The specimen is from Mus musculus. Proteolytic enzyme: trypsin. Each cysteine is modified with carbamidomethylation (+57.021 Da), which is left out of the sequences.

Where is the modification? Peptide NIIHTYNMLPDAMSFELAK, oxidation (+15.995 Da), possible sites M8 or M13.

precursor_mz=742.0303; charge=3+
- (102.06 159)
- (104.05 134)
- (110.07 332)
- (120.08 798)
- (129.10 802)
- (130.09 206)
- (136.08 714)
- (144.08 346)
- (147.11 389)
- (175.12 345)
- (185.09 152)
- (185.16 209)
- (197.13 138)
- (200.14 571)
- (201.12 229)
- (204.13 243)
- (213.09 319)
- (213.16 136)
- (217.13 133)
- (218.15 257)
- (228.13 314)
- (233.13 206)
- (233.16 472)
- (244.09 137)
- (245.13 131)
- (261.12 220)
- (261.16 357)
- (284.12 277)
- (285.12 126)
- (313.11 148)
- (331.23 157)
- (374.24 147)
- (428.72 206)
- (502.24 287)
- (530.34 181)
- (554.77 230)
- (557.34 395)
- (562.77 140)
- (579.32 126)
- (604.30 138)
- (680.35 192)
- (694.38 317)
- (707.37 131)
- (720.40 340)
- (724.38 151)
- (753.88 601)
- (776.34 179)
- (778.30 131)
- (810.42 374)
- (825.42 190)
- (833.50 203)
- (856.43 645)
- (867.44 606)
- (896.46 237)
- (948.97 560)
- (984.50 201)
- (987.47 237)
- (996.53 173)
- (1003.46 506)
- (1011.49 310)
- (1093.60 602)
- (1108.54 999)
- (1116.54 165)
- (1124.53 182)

There is a fit between b8 at 1003.46, y9 at 1011.49 and y10 at 1108.54 and M8, and none between b8 at 1003.46, y9 at 1011.49 and y10 at 1108.54 and M13. Site = M8; peptide = NIIHTYNM[+15.9949]LPDAMSFELAK.

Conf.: very strong, 99%
Assigned peaks:
y1: 147.11
y2: 218.15
y3: 331.23
y6: 694.38
y7: 825.42
y8: 896.46
y9: 1011.49
y10: 1108.54
y10(2+): 554.77
b2: 228.13
b5: 579.32
b7: 856.43
b7(2+): 428.72
b8: 1003.46
b8(2+): 502.24
b9: 1116.54
y1-H2O: 129.10
y1-NH3: 130.09
y2-NH3: 201.12
b6-H2O: 724.38
a2: 200.14
int(PD-CO): 185.09
int(PD): 213.09
int(PDA): 284.12
immonium E: 102.06
immonium M: 104.05
immonium H: 110.07
immonium F: 120.08
immonium Y: 136.08